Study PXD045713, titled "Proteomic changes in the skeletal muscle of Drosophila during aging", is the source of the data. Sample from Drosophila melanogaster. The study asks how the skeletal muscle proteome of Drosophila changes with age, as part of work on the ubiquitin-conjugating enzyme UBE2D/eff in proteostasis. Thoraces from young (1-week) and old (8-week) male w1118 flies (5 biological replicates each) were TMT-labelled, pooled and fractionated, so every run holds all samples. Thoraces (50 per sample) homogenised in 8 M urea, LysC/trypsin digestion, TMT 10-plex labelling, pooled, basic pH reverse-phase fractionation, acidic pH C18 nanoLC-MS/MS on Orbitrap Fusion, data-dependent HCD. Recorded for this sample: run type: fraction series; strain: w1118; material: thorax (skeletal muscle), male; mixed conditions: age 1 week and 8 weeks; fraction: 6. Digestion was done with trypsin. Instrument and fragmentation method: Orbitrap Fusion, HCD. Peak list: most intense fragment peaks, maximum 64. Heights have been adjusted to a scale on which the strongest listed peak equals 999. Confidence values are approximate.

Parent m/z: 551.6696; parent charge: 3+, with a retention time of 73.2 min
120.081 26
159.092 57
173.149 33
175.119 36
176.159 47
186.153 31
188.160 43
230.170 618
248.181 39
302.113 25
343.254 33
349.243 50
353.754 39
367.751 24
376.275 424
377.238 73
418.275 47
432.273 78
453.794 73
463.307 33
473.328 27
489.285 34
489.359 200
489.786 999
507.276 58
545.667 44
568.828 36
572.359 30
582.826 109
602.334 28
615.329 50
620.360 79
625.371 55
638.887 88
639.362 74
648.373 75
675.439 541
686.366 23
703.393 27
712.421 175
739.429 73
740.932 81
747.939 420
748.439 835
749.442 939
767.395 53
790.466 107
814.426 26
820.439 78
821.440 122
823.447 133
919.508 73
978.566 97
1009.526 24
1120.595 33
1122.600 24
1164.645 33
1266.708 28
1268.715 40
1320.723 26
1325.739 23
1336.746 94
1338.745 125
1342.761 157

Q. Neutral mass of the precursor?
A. 1651.987 Da, i.e. (m/z − 1.00728) × 3.

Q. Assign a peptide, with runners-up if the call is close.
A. (+229.16)-FK(+229.16)EDWLK(+229.16)
P(correct): 99%
Lower-ranked matches: none in contention

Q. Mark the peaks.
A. 376.275: y1 +K(+229.16); 489.359: y2 +L; 675.439: y3 +W; 790.466: y4 +D; 919.508: y5 +E; 638.887: y6 2+ +K(+229.16); 377.238: b1 +(+229.16)-F; 367.751: b2 2+ +K(+229.16); 432.273: b3 2+ +E; 978.566: b4 +D; 489.786: b4 2+; 1164.645: b5 +W; 582.826: b5 2+; 639.362: b6 2+ +L; 349.243: a1; 545.667: prec-H2O 3+; 602.334: internal K(+229.16)ED; 120.081: Imm-F; 159.092: Imm-W; 230.170: cleaved tag

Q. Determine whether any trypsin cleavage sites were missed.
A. 1 missed: after K2.

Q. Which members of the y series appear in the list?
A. y1, y2, y3, y4, y5 and y6.